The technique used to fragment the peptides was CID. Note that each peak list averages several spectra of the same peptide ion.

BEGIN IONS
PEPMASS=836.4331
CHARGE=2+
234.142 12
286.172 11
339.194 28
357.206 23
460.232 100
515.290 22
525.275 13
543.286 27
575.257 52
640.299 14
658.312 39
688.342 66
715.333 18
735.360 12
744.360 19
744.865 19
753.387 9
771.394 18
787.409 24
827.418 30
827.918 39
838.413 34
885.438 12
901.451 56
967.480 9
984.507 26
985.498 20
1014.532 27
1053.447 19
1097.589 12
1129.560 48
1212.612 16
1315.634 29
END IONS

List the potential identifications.
LATAWDLNVLDPESK
Certainty: 99%

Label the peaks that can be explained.
234.142 -> y2; 286.172 -> b3; 339.194 -> b4-H2O; 357.206 -> b4; 460.232 -> y4; 515.290 -> a5; 525.275 -> b5-H2O; 543.286 -> b5; 575.257 -> y5; 640.299 -> b6-H2O; 658.312 -> b6; 688.342 -> y6; 735.360 -> y13-H2O^2+; 744.360 -> y13^2+; 744.865 -> y13^2+ isotope; 753.387 -> b7-H2O; 771.394 -> b7; 787.409 -> y7; 827.418 -> p-H2O^2+; 827.918 -> p-H2O^2+ isotope; 885.438 -> b8; 901.451 -> y8; 967.480 -> b9-NH3; 984.507 -> b9; 985.498 -> b9 isotope; 1014.532 -> y9; 1097.589 -> b10; 1129.560 -> y10; 1212.612 -> b11; 1315.634 -> y11

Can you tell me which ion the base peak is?
Peak m/z 460.232 -> y4: the last 4 residues (PESK), charge 1+.

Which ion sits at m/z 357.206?
That's b4 at m/z 357.206, in other words the first 4 residues (LATA), charge 1+.

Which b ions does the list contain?
b3, b4, b5, b6, b7, b8, b9, b10 and b11.

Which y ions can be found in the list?
y2, y4, y5, y6, y7, y8, y9, y10, y11 and y13.